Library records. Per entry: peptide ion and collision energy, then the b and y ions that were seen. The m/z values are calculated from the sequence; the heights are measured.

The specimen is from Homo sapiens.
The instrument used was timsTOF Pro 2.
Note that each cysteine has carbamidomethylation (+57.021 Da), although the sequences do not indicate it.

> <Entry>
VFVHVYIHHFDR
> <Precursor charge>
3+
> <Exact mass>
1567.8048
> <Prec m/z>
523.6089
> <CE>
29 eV
Mass,Abundance,assignment
247.144,40,b2
287.640,100,y4++
483.271,36,b4
543.778,74,y8++
574.273,99,y4
582.340,90,b5
612.307,91,y9++
661.841,66,y10++
711.332,66,y5
735.375,80,y11++
745.403,55,b6
824.416,51,y6
858.487,49,b7
987.480,30,y7
1086.548,19,y8
$$$$

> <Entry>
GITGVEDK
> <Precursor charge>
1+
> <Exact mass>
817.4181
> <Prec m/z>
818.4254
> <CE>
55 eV
Mass,Abundance,assignment
272.160,82,b3
329.182,97,b4
391.182,66,y3
428.250,82,b5
490.251,71,y4
547.272,48,y5
557.293,100,b6
648.320,81,y6
672.320,94,b7
$$$$

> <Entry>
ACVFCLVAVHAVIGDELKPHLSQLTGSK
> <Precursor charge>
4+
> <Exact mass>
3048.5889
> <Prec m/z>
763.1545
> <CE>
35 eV
Mass,Abundance,assignment
331.143,61,b3
505.298,41,y5
720.389,67,y7
833.473,50,y8
850.395,37,b7
911.507,100,y17++
970.532,26,y9
1015.555,60,y19++
1065.089,59,y20++
1067.584,56,y10
1206.684,76,y23++
$$$$

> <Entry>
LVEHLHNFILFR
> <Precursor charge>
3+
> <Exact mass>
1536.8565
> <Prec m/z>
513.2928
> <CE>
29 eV
Mass,Abundance,assignment
422.227,57,b7++
435.271,100,y3
473.767,68,y7++
479.261,44,b4
495.761,22,b8++
530.309,47,y8++
548.355,28,y4
552.303,27,b9++
592.345,45,b5
598.838,58,y9++
663.359,50,y10++
695.424,45,y5
712.893,47,y11++
809.467,20,y6
843.447,36,b7
946.526,51,y7
1059.610,37,y8
1196.669,53,y9
$$$$

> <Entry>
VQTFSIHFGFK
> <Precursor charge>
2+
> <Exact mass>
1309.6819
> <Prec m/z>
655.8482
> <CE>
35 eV
Mass,Abundance,assignment
563.282,60,b5
635.330,83,y5
748.414,40,y6
835.446,28,y7
960.494,17,b8
982.515,100,y8
1083.562,58,y9
1211.621,38,y10
$$$$

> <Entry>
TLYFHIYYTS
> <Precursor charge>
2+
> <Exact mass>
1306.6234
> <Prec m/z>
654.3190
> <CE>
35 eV
Mass,Abundance,assignment
646.308,61,y5
662.330,50,b5
775.414,100,b6
783.367,23,y6
930.436,66,y7
938.477,74,b7
1093.499,42,y8
1101.540,62,b8
$$$$

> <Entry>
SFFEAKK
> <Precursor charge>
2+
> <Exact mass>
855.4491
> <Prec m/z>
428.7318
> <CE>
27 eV
Mass,Abundance,assignment
235.108,34,b2
275.208,37,y2
346.245,55,y3
475.287,96,y4
622.356,100,y5
$$$$

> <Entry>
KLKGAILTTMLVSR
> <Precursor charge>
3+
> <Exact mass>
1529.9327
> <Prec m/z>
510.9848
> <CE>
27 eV
Mass,Abundance,assignment
262.151,23,y2
361.219,37,y3
404.223,43,y7++
413.281,66,b8++
474.303,100,y4
498.340,28,b5
605.344,67,y5
611.424,32,b6
706.392,56,y6
724.508,71,b7
807.439,100,y7
825.556,19,b8
920.523,36,y8
926.603,10,b9
1033.607,18,y9
1057.644,29,b10
1170.728,23,b11
$$$$

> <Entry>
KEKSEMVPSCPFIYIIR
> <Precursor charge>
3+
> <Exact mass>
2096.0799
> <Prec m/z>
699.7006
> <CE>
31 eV
Mass,Abundance,assignment
461.281,68,y7++
541.297,37,y8++
564.350,27,y4
588.773,48,b10++
633.339,69,y10++
677.434,30,y5
733.355,44,b6
767.376,75,b13++
832.423,47,b7
848.907,37,b14++
921.556,100,y7
1016.508,40,b9
1081.586,42,y8
1168.618,28,y9
1176.539,6,b10
1265.671,44,y10
1420.660,46,b12
$$$$

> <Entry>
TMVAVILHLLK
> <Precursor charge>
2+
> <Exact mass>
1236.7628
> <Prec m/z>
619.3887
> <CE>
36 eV
Mass,Abundance,assignment
260.197,46,y2
332.164,39,b3
403.201,61,b4
502.269,84,b5
510.340,50,y4
615.353,17,b6
623.424,72,y5
728.438,39,b7
736.508,66,y6
835.576,100,y7
865.496,32,b8
906.614,71,y8
978.581,22,b9
1005.682,75,y9
1091.665,8,b10
1136.722,45,y10
$$$$